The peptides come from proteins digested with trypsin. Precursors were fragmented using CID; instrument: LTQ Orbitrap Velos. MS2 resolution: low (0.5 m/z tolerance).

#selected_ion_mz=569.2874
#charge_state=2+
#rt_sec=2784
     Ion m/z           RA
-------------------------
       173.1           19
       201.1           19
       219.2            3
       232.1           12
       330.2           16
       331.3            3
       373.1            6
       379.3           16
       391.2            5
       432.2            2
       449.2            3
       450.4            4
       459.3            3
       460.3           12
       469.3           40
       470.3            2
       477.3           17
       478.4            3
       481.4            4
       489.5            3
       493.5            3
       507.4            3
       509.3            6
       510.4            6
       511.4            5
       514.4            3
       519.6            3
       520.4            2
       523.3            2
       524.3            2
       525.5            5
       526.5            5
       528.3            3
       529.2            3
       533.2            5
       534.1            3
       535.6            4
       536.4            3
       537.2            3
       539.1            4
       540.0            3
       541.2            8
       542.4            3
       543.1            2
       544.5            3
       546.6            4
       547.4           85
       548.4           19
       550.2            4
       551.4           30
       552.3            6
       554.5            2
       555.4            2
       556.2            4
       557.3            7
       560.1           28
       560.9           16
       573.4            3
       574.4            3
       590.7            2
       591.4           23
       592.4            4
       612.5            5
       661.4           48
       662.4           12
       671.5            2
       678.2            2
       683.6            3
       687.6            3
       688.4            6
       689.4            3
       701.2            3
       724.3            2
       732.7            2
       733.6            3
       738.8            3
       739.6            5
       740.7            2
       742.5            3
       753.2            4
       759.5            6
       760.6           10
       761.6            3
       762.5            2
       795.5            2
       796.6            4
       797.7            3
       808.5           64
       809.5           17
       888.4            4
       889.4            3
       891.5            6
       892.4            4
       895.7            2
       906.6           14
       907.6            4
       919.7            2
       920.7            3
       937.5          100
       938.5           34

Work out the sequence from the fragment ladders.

Given a precursor m/z of 569.2874 and a charge of 2+, the neutral mass equals 1136.560 Da.

The y-ion series, read from the C-terminus, with a start of 19.018 (water plus a proton):
y2 232.1: +213.1 = a mass that would fit G + R, or N + V
y3 379.3: +147.2 = F
y4 450.4: +71.1 = A
y5 547.4: +97.0 = P
y6 661.4: +114.0 = N
y7 808.5: +147.1 = F
y8 937.5: +129.0 = E
Beyond the last y ion, up to the whole peptide (MH+): 200.1 = a mass that would fit A + E, or C + P, or L/I + S, or T + V

Stepping through the b ions from the N-terminus, beginning from a proton (1.007):
b2 201.1: +200.1 = a mass that would fit A + E, or C + P, or L/I + S, or T + V
b3 330.2: +129.1 = E
b4 477.3: +147.1 = F
b5 591.4: +114.1 = N
b6 688.4: +97.0 = P
b7 759.5: +71.1 = A
b8 906.6: +147.1 = F
Last b ion to whole peptide (MH+, less water): 213.0 = a mass that would fit G + R, or N + V

The steps fix [gap 200.1]EFNPAF[gap 213.1], where a mass stands for residues that they leave open.

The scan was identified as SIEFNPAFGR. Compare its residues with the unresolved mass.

- SI: calculated 200.116, observed 200.1
- GR: calculated 213.123, observed 213.1
Total: 1136.561 Da calculated, 1136.560 Da from the precursor.

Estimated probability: 99%
Ions assigned:
a2+ 173.1
b2+ 201.1
y2+ 232.1
b3+ 330.2
y3+ 379.3
y4+ 450.4
b4-H2O+ 459.3
y8-H2O++ or b4-NH3+ 460.3
y8++ 469.3
b4+ 477.3
b4+ iso1 478.4
y5+ 547.4
y5+ iso1 548.4
precursor-H2O++ 560.1
b5-H2O+ 573.4
b5+ 591.4
b5+ iso1 592.4
y6+ 661.4
y6+ iso1 662.4
b6+ 688.4
b6+ iso1 689.4
b7+ 759.5
y7+ 808.5
y7+ iso1 809.5
b8+ 906.6
b8+ iso1 907.6
y8+ 937.5
y8+ iso1 938.5